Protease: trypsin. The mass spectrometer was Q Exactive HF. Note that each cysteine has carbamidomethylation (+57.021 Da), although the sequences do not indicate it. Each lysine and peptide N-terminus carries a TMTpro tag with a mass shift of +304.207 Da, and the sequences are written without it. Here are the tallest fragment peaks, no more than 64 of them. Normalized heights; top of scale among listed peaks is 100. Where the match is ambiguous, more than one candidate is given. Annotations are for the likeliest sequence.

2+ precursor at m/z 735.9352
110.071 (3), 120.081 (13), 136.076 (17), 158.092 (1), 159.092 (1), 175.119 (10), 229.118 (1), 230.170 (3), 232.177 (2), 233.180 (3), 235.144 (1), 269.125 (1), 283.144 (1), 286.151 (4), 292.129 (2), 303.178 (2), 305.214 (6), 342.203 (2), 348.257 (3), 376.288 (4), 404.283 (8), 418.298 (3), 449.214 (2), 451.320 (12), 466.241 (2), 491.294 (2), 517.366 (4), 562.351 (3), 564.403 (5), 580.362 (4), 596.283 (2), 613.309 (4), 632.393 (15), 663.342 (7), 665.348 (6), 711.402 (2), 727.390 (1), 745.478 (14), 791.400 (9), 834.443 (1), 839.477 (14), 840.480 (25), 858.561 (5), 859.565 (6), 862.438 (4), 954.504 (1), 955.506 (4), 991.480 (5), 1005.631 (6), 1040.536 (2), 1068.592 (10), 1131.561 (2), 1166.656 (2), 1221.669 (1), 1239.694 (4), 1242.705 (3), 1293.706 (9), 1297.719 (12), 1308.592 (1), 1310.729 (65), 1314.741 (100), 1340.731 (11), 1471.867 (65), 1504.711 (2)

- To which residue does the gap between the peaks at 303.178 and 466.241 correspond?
  The difference is 163.063, which corresponds to tyrosine (Y), residue mass 163.063.

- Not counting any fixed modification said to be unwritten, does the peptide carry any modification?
  No modifications to list.

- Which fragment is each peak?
  120.081 imm(F), 136.076 imm(Y), 158.092 y1-NH3, 175.119 y1, 286.151 y2-NH3, 303.178 y2, 305.214 cleaved tag, 342.203 internal LDL, 376.288 a1, 404.283 b1, 449.214 y3-NH3, 466.241 y3, 517.366 b2, 596.283 y4-NH3, 613.309 y4, 632.393 b3, 745.478 b4, 839.477 y6, 858.561 b5, 954.504 y7, 1005.631 b6

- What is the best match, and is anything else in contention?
  VLDLIFYQR 99%

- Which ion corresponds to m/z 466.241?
  m/z 466.241 = y3; the last 3 residues (YQR), charge 1+.